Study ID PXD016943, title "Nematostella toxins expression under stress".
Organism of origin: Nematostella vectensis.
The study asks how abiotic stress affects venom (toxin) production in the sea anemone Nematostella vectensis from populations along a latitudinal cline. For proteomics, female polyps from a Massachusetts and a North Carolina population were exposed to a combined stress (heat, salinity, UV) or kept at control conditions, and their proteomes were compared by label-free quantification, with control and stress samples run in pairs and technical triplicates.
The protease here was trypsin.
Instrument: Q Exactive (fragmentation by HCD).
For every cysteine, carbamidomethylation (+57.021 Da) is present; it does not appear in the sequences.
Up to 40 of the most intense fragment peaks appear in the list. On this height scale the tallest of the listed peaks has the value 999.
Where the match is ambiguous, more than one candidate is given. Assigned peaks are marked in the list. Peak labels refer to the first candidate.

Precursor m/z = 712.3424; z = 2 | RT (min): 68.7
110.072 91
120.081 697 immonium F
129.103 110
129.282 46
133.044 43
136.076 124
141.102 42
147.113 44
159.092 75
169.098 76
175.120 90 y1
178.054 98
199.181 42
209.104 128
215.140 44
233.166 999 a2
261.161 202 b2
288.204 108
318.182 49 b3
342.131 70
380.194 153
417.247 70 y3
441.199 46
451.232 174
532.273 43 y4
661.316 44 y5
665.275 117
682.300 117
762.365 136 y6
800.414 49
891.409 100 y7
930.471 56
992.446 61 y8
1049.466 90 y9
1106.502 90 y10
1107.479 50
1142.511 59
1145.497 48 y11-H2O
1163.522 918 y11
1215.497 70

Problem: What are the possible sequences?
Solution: FIGGGTETEDLER
Reliability: confident, 99%

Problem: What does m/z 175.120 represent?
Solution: For m/z 175.120, the assignment is y1: the last residue (R), charge 1+.

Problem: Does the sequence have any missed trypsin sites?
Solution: Count: 0.

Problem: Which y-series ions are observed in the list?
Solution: y1, y3, y4, y5, y6, y7, y8, y9, y10 and y11.